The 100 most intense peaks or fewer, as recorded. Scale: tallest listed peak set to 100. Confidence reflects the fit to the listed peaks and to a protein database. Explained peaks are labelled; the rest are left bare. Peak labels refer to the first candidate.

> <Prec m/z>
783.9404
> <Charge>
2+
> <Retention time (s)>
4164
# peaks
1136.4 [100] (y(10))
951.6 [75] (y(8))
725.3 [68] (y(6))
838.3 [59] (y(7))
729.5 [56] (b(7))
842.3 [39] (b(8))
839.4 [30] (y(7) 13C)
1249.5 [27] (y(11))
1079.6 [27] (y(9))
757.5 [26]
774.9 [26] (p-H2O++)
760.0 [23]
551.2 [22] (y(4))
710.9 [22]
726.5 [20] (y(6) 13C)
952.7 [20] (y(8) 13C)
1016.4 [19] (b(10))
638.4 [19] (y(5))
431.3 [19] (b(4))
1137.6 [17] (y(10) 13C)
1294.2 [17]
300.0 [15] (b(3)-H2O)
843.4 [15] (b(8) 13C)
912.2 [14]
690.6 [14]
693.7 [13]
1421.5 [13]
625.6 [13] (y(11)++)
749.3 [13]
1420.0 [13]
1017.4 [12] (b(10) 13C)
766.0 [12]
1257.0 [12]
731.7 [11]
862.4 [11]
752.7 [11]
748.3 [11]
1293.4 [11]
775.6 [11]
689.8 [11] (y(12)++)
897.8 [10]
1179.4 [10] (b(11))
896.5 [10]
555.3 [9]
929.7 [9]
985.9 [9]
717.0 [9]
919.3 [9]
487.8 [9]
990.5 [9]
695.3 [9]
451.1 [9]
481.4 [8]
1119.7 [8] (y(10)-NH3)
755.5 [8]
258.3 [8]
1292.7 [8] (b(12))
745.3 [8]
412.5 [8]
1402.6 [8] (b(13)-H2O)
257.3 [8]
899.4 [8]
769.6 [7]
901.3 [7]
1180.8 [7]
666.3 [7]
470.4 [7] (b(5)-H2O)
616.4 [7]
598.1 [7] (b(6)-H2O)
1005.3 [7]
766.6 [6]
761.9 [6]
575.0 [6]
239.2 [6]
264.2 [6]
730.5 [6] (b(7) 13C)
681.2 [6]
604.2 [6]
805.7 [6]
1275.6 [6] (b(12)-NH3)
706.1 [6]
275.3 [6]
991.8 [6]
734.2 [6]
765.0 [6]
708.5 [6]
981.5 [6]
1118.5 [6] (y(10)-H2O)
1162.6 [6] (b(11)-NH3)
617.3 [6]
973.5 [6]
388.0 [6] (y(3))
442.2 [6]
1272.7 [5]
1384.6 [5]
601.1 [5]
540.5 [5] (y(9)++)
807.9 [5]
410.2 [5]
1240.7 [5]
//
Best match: STEIGKLLSSYLQK
P(correct): 99%
Elemental formula: C70H119N17O23; Matched intensity: 57%; Backbone bonds with an ion: 11 of 13; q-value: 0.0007; Taxon: Homo sapiens

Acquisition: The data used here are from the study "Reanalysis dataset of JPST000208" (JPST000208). Source organism: Homo sapiens. Sample conditions: material: cultured cells; health: colorectal cancer; mixed cell lines: SW480 (non-metastatic) and SW620 (metastatic). enzyme=trypsin. The mass spectrometer used for acquisition was LTQ Orbitrap Velos. Fragments were measured at unit resolution, so match them within 0.5 m/z.